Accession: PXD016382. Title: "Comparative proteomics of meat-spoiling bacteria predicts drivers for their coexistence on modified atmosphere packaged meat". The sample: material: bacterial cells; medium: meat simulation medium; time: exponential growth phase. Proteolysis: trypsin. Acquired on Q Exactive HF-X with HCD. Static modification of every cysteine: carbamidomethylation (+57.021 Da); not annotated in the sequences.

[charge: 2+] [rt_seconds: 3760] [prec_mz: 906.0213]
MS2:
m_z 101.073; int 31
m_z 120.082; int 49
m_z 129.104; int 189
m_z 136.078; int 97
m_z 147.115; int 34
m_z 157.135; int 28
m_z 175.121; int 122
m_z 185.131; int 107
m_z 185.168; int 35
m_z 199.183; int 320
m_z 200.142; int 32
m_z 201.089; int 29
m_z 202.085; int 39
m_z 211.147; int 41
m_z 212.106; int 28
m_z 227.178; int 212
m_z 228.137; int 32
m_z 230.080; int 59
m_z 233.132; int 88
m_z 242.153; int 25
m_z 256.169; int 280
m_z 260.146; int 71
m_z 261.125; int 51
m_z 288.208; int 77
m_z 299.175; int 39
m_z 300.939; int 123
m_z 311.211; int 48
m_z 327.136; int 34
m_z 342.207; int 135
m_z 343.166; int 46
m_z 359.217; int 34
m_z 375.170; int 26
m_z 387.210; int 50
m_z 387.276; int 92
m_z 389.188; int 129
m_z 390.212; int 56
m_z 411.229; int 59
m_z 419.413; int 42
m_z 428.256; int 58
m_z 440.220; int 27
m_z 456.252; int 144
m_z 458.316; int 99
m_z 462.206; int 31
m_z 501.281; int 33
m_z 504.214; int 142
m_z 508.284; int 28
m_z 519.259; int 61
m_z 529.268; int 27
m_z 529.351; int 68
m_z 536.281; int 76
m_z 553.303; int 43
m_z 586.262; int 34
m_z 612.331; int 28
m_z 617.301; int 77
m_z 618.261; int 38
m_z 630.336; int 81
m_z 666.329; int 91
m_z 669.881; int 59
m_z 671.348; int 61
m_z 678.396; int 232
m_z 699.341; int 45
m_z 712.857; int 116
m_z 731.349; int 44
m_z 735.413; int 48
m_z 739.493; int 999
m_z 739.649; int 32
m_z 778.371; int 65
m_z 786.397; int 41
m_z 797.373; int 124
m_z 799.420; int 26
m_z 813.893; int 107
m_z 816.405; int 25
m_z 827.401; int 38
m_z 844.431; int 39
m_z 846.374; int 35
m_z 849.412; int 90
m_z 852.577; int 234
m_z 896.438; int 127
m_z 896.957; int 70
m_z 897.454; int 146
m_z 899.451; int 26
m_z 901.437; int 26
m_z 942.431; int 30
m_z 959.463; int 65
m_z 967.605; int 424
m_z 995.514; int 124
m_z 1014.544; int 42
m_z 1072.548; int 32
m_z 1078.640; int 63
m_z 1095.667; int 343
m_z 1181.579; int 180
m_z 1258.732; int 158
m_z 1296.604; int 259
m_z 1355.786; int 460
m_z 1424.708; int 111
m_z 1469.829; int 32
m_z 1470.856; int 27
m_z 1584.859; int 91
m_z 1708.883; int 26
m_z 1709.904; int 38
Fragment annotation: imm(Q) (101.07) | imm(Y) (136.08) | int. LA-CO (157.14) | y1 (175.12) | int. LA (185.13) | a2 (199.18) | int. DN-CO (202.09) | int. IP (211.15) | int. NP (212.11) | b2 (227.18) | int. DN (230.08) | int. PY-CO (233.13) | int. AAV (242.15) | int. LAA (256.17) | int. PY (261.13) | y2 (288.21) | int. DNP (327.14) | b3 (342.21) | int. IDN (343.17) | int. NPY (375.17) | y3 (387.28) | int. PYQ (389.19) | a4 (428.26) | int. IDNP (440.22) | b4 (456.25) | y4 (458.32) | int. PYQD (504.21) | y5 (529.35) | b5-NH3 (536.28) | b5 (553.30) | int. PYQDI (617.30) | y12-NH3^2+ (669.88) | y12^2+ (678.40) | b6-NH3 (699.34) | y13^2+ (735.41) | y7 (739.49) | b7-NH3 (827.40) | b7 (844.43) | y8 (852.58) | b8-NH3 (942.43) | b8 (959.46) | y9 (967.61) | b9 (1072.55) | y10-NH3 (1078.64) | y10 (1095.67) | y11 (1258.73) | y12 (1355.79) | y13 (1469.83) | y14 (1584.86)
Likeliest peptide: IIDNPYQDIPLAAVLR
Assignment confidence: 0.99
Runners-up: n/a
Monoisotopic mass: 1809.9989 Da | Mass error: +16.1 ppm | Protein match: ATP-dependent helicase/nuclease subunit A (addA, A0AAW9JRN0) | Residues the ladder does not order: P10-L11